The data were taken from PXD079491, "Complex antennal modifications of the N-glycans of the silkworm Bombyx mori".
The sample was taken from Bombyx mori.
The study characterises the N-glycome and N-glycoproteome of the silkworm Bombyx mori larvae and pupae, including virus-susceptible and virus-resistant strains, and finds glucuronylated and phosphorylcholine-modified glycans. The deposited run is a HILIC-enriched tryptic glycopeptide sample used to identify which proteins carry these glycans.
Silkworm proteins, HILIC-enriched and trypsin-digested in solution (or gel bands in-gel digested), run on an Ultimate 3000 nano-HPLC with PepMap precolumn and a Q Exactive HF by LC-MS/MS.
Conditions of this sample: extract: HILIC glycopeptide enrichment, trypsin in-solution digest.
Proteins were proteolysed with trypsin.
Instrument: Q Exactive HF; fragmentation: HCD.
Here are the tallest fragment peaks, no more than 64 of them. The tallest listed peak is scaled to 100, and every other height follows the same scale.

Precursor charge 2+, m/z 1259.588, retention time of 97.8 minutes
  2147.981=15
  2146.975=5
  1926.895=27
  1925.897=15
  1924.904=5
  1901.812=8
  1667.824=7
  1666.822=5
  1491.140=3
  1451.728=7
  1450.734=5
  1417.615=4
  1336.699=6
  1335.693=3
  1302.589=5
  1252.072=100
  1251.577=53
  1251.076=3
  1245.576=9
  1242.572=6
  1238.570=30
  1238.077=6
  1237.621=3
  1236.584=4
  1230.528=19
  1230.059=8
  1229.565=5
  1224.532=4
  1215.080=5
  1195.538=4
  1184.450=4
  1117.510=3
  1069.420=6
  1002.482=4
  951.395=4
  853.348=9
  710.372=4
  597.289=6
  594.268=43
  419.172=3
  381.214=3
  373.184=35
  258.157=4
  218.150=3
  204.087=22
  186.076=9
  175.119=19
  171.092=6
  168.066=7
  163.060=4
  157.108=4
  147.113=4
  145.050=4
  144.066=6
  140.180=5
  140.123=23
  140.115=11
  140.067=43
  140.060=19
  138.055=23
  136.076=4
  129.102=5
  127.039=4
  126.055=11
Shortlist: {"RTDTGSYTIQLVNSEGSDSATC(+57.02)R": 0.90}
Modified residues: carbamidomethylation on C22; Molecular formula: C100H164N32O42S; Precursor neutral mass: 2517.161 Da
Assigned peaks:
136.076,imm(Y)
157.108,y1-H2O
175.119,y1
258.157,b2
373.184,b3
419.172,y3-NH3
594.268,y5
853.348,y8
1069.420,y10
1251.076,p-NH3^2
1335.693,b12
1924.904,b18